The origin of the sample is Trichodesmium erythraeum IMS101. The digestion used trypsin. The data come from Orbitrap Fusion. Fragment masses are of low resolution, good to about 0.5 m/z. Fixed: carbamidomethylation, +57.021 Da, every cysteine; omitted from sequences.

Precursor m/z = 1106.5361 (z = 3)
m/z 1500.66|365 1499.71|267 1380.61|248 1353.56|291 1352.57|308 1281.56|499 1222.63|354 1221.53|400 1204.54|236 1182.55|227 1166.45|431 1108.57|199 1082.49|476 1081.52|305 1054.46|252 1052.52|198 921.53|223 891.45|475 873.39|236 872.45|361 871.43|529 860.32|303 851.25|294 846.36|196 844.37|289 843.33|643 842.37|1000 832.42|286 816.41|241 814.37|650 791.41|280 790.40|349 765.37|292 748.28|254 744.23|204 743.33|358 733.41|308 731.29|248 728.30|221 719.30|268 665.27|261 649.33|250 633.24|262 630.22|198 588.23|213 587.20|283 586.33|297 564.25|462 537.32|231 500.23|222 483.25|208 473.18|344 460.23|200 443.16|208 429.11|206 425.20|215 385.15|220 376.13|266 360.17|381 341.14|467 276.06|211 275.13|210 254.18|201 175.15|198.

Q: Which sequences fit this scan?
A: DREVENVPENFYNIVFMNSETGFILGQR (99%)

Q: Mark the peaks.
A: 175.15 is y1 +R; 360.17 is y3 +GQ; 473.18 is y4 +L; 586.33 is y5 +I; 733.41 is y6 +F; 790.40 is y7 +G; 891.45 is y8 +T; 1221.53 is y11 +NSE; 1352.57 is y12 +M; 1499.71 is y13 +F; 500.23 is b4; 743.33 is b6 +EN; 842.37 is b7 +V; 1182.55 is b10 +PEN; 665.27 is b11++ +F; 860.32 is b14++ +YNI; 1204.54 is y11-NH3; 254.18 is b2-H2O; 483.25 is b4-NH3; 814.37 is a7; 744.23 is b6 M+1; 843.33 is b7 M+1; 1222.63 is y11 M+1; 1353.56 is y12 M+1